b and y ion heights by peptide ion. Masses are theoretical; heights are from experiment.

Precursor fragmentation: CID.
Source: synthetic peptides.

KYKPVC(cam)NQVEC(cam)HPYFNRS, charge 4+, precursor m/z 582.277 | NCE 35
x=173.109 y=1 <b4+++>
x=206.132 y=1 <b5+++>
x=259.160 y=1 <b4++>
x=259.476 y=1 <b6+++>
x=262.135 y=1 <y4++>
x=262.151 y=1 <y2+>
x=292.166 y=11 <b2+>
x=297.490 y=1 <b7+++>
x=307.484 y=1 <y7+++>
x=308.694 y=2 <b5++>
x=340.176 y=1 <b8+++>
x=343.666 y=2 <y5++>
x=373.199 y=1 <b9+++>
x=376.194 y=4 <y3+>
x=388.710 y=5 <b6++>
x=392.193 y=100 <y6++>
x=416.213 y=1 <b10+++>
x=420.261 y=4 <b3+>
x=445.731 y=8 <b7++>
x=460.722 y=7 <y7++>
x=479.551 y=6 <y11+++>
x=509.761 y=28 <b8++>
x=515.243 y=19 <b12+++>
x=517.313 y=4 <b4+>
x=517.565 y=4 <y12+++>
x=523.262 y=29 <y4+>
x=540.738 y=42 <y8++>
x=547.594 y=11 <b13+++>
x=559.295 y=10 <b9++>
x=570.909 y=22 <y13+++>
x=601.948 y=4 <b14+++>
x=605.259 y=31 <y9++>
x=616.382 y=7 <b5+>
x=623.816 y=18 <b10++>
x=636.282 y=19 <y15+++>
x=650.971 y=2 <b15+++>
x=654.793 y=99 <y10++>
x=678.981 y=32 <y16+++>
x=686.326 y=19 <y5+>
x=703.831 y=6 <b11++>
x=718.822 y=14 <y11++>
x=741.019 y=2 <b17+++>
x=772.361 y=61 <b12++>
x=775.844 y=41 <y12++>
x=783.378 y=66 <y6+>
x=820.887 y=6 <b13++>
x=855.859 y=13 <y13++>
x=890.455 y=3 <b7+>
x=902.419 y=2 <b14++>
x=905.393 y=2 <y14++>
x=920.437 y=3 <y7+>
x=953.920 y=54 <y15++>
x=975.953 y=1 <b15++>
x=1018.514 y=1 <b8+>
x=1080.468 y=2 <y8+>
x=1099.499 y=1 <y17++>
x=1117.582 y=1 <b9+>
x=1209.511 y=1 <y9+>
x=1246.625 y=1 <b10+>
x=1308.579 y=1 <y10+>
x=1406.656 y=1 <b11+>

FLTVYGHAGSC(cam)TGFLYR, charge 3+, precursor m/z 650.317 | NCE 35
x=226.137 y=1 <y3++>
x=261.160 y=10 <b2+>
x=299.671 y=1 <y4++>
x=328.182 y=1 <y5++>
x=338.182 y=3 <y2+>
x=362.207 y=4 <b3+>
x=378.706 y=2 <y6++>
x=409.713 y=1 <b7++>
x=445.232 y=1 <b8++>
x=451.266 y=5 <y3+>
x=458.721 y=3 <y7++>
x=461.276 y=2 <b4+>
x=473.743 y=1 <b9++>
x=502.237 y=1 <y8++>
x=517.259 y=1 <b10++>
x=566.266 y=4 <y10++>
x=597.274 y=2 <b11++>
x=598.335 y=9 <y4+>
x=624.339 y=4 <b5+>
x=634.796 y=2 <y11++>
x=655.356 y=5 <y5+>
x=663.306 y=15 <y12++>
x=676.309 y=3 <b13++>
x=681.361 y=1 <b6+>
x=744.838 y=25 <y13++>
x=749.843 y=2 <b14++>
x=756.404 y=4 <y6+>
x=794.372 y=22 <y14++>
x=806.385 y=2 <b15++>
x=818.420 y=1 <b7+>
x=844.896 y=100 <y15++>
x=887.917 y=1 <b16++>
x=889.457 y=2 <b8+>
x=916.435 y=2 <y7+>
x=946.478 y=1 <b9+>
x=1003.467 y=1 <y8+>
x=1033.510 y=1 <b10+>
x=1060.488 y=1 <y9+>
x=1131.525 y=1 <y10+>
x=1193.541 y=1 <b11+>
x=1268.584 y=1 <y11+>
x=1351.610 y=1 <b13+>

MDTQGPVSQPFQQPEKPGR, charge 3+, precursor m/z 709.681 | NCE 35
x=229.148 y=1 <y4++>
x=232.140 y=1 <y2+>
x=247.075 y=7 <b2+>
x=329.193 y=4 <y3+>
x=342.195 y=7 <y6++>
x=348.122 y=5 <b3+>
x=406.225 y=1 <y7++>
x=457.288 y=3 <y4+>
x=470.254 y=6 <y8++>
x=476.181 y=12 <b4+>
x=533.202 y=12 <b5+>
x=586.331 y=4 <y5+>
x=592.315 y=47 <y10++>
x=630.255 y=7 <b6+>
x=656.344 y=46 <y11++>
x=683.383 y=42 <y6+>
x=699.860 y=48 <y12++>
x=729.324 y=6 <b7+>
x=749.394 y=5 <y13++>
x=797.920 y=100 <y14++>
x=811.442 y=10 <y7+>
x=816.356 y=7 <b8+>
x=890.460 y=27 <y16++>
x=899.925 y=9 <b16++>
x=939.501 y=10 <y8+>
x=944.414 y=11 <b9+>
x=976.962 y=2 <b18++>
x=1041.467 y=1 <b10+>
x=1086.569 y=4 <y9+>
x=1183.622 y=2 <y10+>
x=1444.653 y=2 <b13+>
x=1497.781 y=1 <y13+>

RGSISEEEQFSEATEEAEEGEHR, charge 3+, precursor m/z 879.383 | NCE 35
x=301.162 y=3 <b3+>
x=312.178 y=31 <y2+>
x=314.146 y=1 <y5++>
x=315.664 y=5 <b6++>
x=378.667 y=3 <y6++>
x=380.185 y=2 <b7++>
x=414.186 y=17 <y7++>
x=414.246 y=17 <b4+>
x=441.220 y=6 <y3+>
x=444.707 y=11 <b8++>
x=498.242 y=50 <y4+>
x=501.278 y=10 <b5+>
x=508.736 y=3 <b9++>
x=543.228 y=6 <y9++>
x=582.270 y=26 <b10++>
x=593.752 y=23 <y10++>
x=625.786 y=17 <b11++>
x=627.284 y=67 <y5+>
x=629.271 y=25 <y11++>
x=630.321 y=41 <b6+>
x=690.307 y=23 <b12++>
x=693.792 y=7 <y12++>
x=725.826 y=14 <b13++>
x=737.308 y=16 <y13++>
x=756.327 y=80 <y6+>
x=759.363 y=56 <b7+>
x=776.350 y=32 <b14++>
x=810.842 y=16 <y14++>
x=827.364 y=92 <y7+>
x=840.871 y=8 <b15++>
x=888.406 y=33 <b8+>
x=905.392 y=13 <b16++>
x=939.393 y=16 <y16++>
x=940.911 y=17 <b17++>
x=956.407 y=94 <y8+>
x=1003.914 y=5 <y17++>
x=1005.432 y=10 <b18++>
x=1016.464 y=95 <b9+>
x=1068.435 y=11 <y18++>
x=1069.953 y=12 <b19++>
x=1085.449 y=73 <y9+>
x=1098.464 y=8 <b20++>
x=1111.951 y=8 <y19++>
x=1162.985 y=8 <b21++>
x=1163.533 y=76 <b10+>
x=1168.494 y=18 <y20++>
x=1186.497 y=100 <y10+>
x=1231.515 y=50 <b22++>
x=1240.520 y=16 <y22++>
x=1250.565 y=22 <b11+>
x=1257.534 y=39 <y11+>
x=1379.607 y=39 <b12+>
x=1386.577 y=11 <y12+>
x=1450.645 y=28 <b13+>
x=1473.609 y=14 <y13+>
x=1551.692 y=9 <b14+>
x=1620.677 y=4 <y14+>
x=1680.735 y=8 <b15+>
x=1809.777 y=2 <b16+>
x=1880.814 y=1 <b17+>

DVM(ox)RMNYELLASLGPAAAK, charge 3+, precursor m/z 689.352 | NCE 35
x=215.103 y=1 <b2+>
x=218.150 y=2 <y2+>
x=229.142 y=1 <y5++>
x=289.187 y=1 <y3+>
x=314.195 y=1 <y7++>
x=325.143 y=1 <b5++>
x=357.711 y=1 <y8++>
x=360.224 y=1 <y4+>
x=362.138 y=1 <b3+>
x=382.165 y=1 <b6++>
x=393.229 y=1 <y9++>
x=457.277 y=15 <y5+>
x=463.697 y=2 <b7++>
x=506.314 y=2 <y11++>
x=514.298 y=100 <y6+>
x=518.239 y=2 <b4+>
x=528.218 y=3 <b8++>
x=570.835 y=1 <y12++>
x=584.760 y=11 <b9++>
x=627.382 y=13 <y7+>
x=641.302 y=23 <b10++>
x=649.280 y=5 <b5+>
x=652.366 y=9 <y13++>
x=676.820 y=35 <b11++>
x=709.388 y=2 <y14++>
x=714.414 y=14 <y8+>
x=720.336 y=20 <b12++>
x=763.323 y=3 <b6+>
x=774.908 y=4 <y15++>
x=776.879 y=51 <b13++>
x=785.452 y=11 <y9+>
x=852.959 y=3 <y16++>
x=853.916 y=13 <b15++>
x=889.434 y=5 <b16++>
x=898.536 y=5 <y10+>
x=924.953 y=26 <b17++>
x=926.386 y=12 <b7+>
x=926.476 y=12 <y17++>
x=960.471 y=9 <b18++>
x=976.011 y=1 <y18++>
x=1011.620 y=1 <y11+>
x=1140.662 y=1 <y12+>
x=1168.513 y=3 <b9+>
x=1281.597 y=1 <b10+>
x=1352.634 y=1 <b11+>
x=1417.769 y=1 <y14+>
x=1552.750 y=1 <b13+>

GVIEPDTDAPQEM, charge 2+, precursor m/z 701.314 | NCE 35
x=270.181 y=10 <b3+>
x=279.101 y=3 <y2+>
x=399.224 y=37 <b4+>
x=407.159 y=3 <y3+>
x=496.277 y=2 <b5+>
x=504.212 y=34 <y4+>
x=575.249 y=14 <y5+>
x=611.304 y=3 <b6+>
x=690.276 y=10 <y6+>
x=712.351 y=9 <b7+>
x=791.324 y=4 <y7+>
x=827.378 y=14 <b8+>
x=898.415 y=41 <b9+>
x=906.351 y=2 <y8+>
x=995.468 y=8 <b10+>
x=1003.404 y=100 <y9+>
x=1123.527 y=12 <b11+>
x=1132.446 y=18 <y10+>
x=1245.530 y=1 <y11+>
x=1252.569 y=8 <b12+>
x=1344.599 y=1 <y12+>

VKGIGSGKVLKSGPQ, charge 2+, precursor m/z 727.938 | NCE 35
x=228.171 y=3 <b2+>
x=244.129 y=18 <y2+>
x=285.192 y=1 <b3+>
x=300.179 y=1 <b7++>
x=301.151 y=8 <y3+>
x=364.227 y=1 <b8++>
x=388.183 y=11 <y4+>
x=398.276 y=4 <b4+>
x=455.298 y=3 <b5+>
x=457.277 y=1 <y9++>
x=470.303 y=1 <b10++>
x=516.278 y=25 <y5+>
x=529.304 y=7 <y11++>
x=534.350 y=1 <b11++>
x=542.330 y=8 <b6+>
x=577.866 y=2 <b12++>
x=585.846 y=7 <y12++>
x=599.351 y=9 <b7+>
x=606.377 y=3 <b13++>
x=614.356 y=100 <y13++>
x=629.362 y=27 <y6+>
x=654.904 y=18 <b14++>
x=678.404 y=30 <y14++>
x=826.515 y=12 <b9+>
x=856.525 y=7 <y8+>
x=913.547 y=19 <y9+>
x=939.599 y=27 <b10+>
x=1000.579 y=15 <y10+>
x=1057.600 y=52 <y11+>
x=1067.693 y=31 <b11+>
x=1154.726 y=8 <b12+>
x=1170.684 y=5 <y12+>
x=1211.747 y=17 <b13+>
x=1227.706 y=20 <y13+>
x=1308.800 y=1 <b14+>
x=1355.801 y=1 <y14+>

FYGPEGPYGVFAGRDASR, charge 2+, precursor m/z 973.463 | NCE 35
x=311.139 y=1 <b2+>
x=333.188 y=25 <y3+>
x=368.160 y=1 <b3+>
x=448.215 y=6 <y4+>
x=465.213 y=1 <b4+>
x=518.270 y=1 <y10++>
x=594.256 y=2 <b5+>
x=599.802 y=1 <y11++>
x=604.316 y=1 <y5+>
x=648.328 y=3 <y12++>
x=651.277 y=2 <b6+>
x=661.338 y=1 <y6+>
x=676.839 y=100 <y13++>
x=732.375 y=5 <y7+>
x=741.360 y=1 <y14++>
x=748.330 y=1 <b7+>
x=749.859 y=1 <b14++>
x=789.887 y=11 <y15++>
x=807.373 y=1 <b15++>
x=818.397 y=27 <y16++>
x=879.443 y=4 <y8+>
x=886.407 y=2 <b17++>
x=899.929 y=5 <y17++>
x=911.393 y=1 <b8+>
x=1035.533 y=2 <y10+>
x=1067.483 y=2 <b10+>
x=1198.596 y=1 <y11+>
x=1214.552 y=3 <b11+>
x=1285.589 y=1 <b12+>
x=1295.649 y=3 <y12+>
x=1342.610 y=1 <b13+>
x=1352.671 y=4 <y13+>
x=1481.713 y=1 <y14+>
x=1498.711 y=3 <b14+>
x=1578.766 y=1 <y15+>
x=1613.738 y=30 <b15+>
x=1635.787 y=1 <y16+>
x=1684.775 y=1 <b16+>
x=1771.807 y=4 <b17+>

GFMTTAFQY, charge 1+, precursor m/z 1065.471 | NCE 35
x=310.140 y=2 <y2+>
x=336.138 y=1 <b3+>
x=437.185 y=3 <b4+>
x=457.208 y=8 <y3+>
x=528.245 y=8 <y4+>
x=538.233 y=6 <b5+>
x=609.270 y=46 <b6+>
x=629.293 y=12 <y5+>
x=730.341 y=15 <y6+>
x=756.339 y=75 <b7+>
x=861.381 y=14 <y7+>
x=884.397 y=100 <b8+>
x=1008.450 y=1 <y8+>

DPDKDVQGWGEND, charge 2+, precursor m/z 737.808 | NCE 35
x=213.087 y=1 <b2+>
x=248.088 y=12 <y2+>
x=328.114 y=3 <b3+>
x=377.130 y=2 <y3+>
x=428.196 y=1 <b8++>
x=434.152 y=27 <y4+>
x=456.209 y=5 <b4+>
x=521.235 y=2 <b9++>
x=549.746 y=2 <b10++>
x=571.236 y=4 <b5+>
x=574.254 y=1 <y10++>
x=614.267 y=11 <b11++>
x=620.231 y=13 <y5+>
x=631.768 y=4 <y11++>
x=670.304 y=58 <b6+>
x=671.289 y=34 <b12++>
x=677.253 y=46 <y6+>
x=680.294 y=26 <y12++>
x=798.363 y=61 <b7+>
x=805.311 y=25 <y7+>
x=855.384 y=13 <b8+>
x=904.380 y=4 <y8+>
x=1019.406 y=5 <y9+>
x=1041.464 y=100 <b9+>
x=1098.485 y=6 <b10+>
x=1147.501 y=3 <y10+>
x=1227.528 y=11 <b11+>
x=1262.528 y=1 <y11+>
x=1341.571 y=1 <b12+>

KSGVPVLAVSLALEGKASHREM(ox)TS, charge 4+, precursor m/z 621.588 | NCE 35
x=207.098 y=1 <y2+>
x=216.134 y=1 <b2+>
x=235.142 y=2 <b5++>
x=259.450 y=1 <y6+++>
x=273.156 y=1 <b3+>
x=288.461 y=1 <y7+++>
x=312.140 y=1 <y8+++>
x=341.218 y=4 <b7++>
x=354.133 y=3 <y3+>
x=372.224 y=14 <b4+>
x=376.737 y=8 <b8++>
x=388.671 y=3 <y6++>
x=426.271 y=4 <b9++>
x=432.187 y=3 <y7++>
x=454.554 y=5 <y12+++>
x=467.706 y=5 <y8++>
x=469.277 y=6 <b5+>
x=469.787 y=9 <b10++>
x=478.233 y=3 <y13+++>
x=483.176 y=3 <y4+>
x=515.928 y=16 <y14+++>
x=517.315 y=10 <b16+++>
x=526.329 y=5 <b11++>
x=531.753 y=11 <y9++>
x=540.994 y=6 <b17+++>
x=544.939 y=28 <y15+++>
x=560.264 y=22 <y10++>
x=568.345 y=54 <b6+>
x=577.961 y=30 <y16+++>
x=601.640 y=18 <y17+++>
x=615.691 y=14 <b19+++>
x=624.786 y=1 <y11++>
x=639.277 y=7 <y5+>
x=639.335 y=7 <y18+++>
x=667.725 y=8 <b20+++>
x=672.358 y=4 <y19+++>
x=681.328 y=58 <y12++>
x=681.429 y=58 <b7+>
x=704.709 y=46 <y20+++>
x=710.739 y=6 <b21+++>
x=711.422 y=5 <b15++>
x=716.846 y=98 <y13++>
x=737.732 y=10 <y21+++>
x=752.466 y=27 <b8+>
x=756.739 y=5 <y22+++>
x=759.751 y=8 <b22+++>
x=773.388 y=44 <y14++>
x=775.469 y=4 <b16++>
x=776.336 y=8 <y6+>
x=793.434 y=18 <b23+++>
x=810.988 y=19 <b17++>
x=816.904 y=100 <y15++>
x=851.535 y=14 <b9+>
x=854.504 y=6 <b18++>
x=863.368 y=6 <y7+>
x=866.438 y=53 <y16++>
x=901.957 y=36 <y17++>
x=934.405 y=4 <y8+>
x=938.567 y=5 <b10+>
x=958.499 y=14 <y18++>
x=1008.033 y=3 <y19++>
x=1051.651 y=2 <b11+>
x=1056.560 y=17 <y20++>
x=1062.500 y=1 <y9+>
x=1065.605 y=1 <b21++>
x=1119.521 y=1 <y10+>
x=1122.688 y=1 <b12+>
x=1134.604 y=1 <y22++>
x=1248.564 y=1 <y11+>
x=1361.648 y=1 <y12+>

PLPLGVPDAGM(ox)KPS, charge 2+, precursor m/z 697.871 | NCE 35
x=203.103 y=1 <y2+>
x=211.144 y=2 <b2+>
x=308.197 y=1 <b3+>
x=331.198 y=1 <y3+>
x=361.163 y=1 <y7++>
x=421.281 y=3 <b4+>
x=459.223 y=1 <y9++>
x=478.233 y=4 <y4+>
x=478.302 y=4 <b5+>
x=535.254 y=2 <y5+>
x=544.276 y=1 <y11++>
x=577.371 y=18 <b6+>
x=592.803 y=100 <y12++>
x=596.823 y=2 <b12++>
x=606.292 y=8 <y6+>
x=645.350 y=5 <b13++>
x=649.345 y=3 <y13++>
x=674.424 y=3 <b7+>
x=721.319 y=1 <y7+>
x=789.451 y=4 <b8+>
x=818.371 y=37 <y8+>
x=860.488 y=1 <b9+>
x=917.440 y=3 <y9+>
x=917.509 y=3 <b10+>
x=974.461 y=9 <y10+>
x=1064.544 y=2 <b11+>
x=1087.545 y=1 <y11+>
x=1184.598 y=11 <y12+>
x=1192.639 y=2 <b12+>
x=1297.682 y=1 <y13+>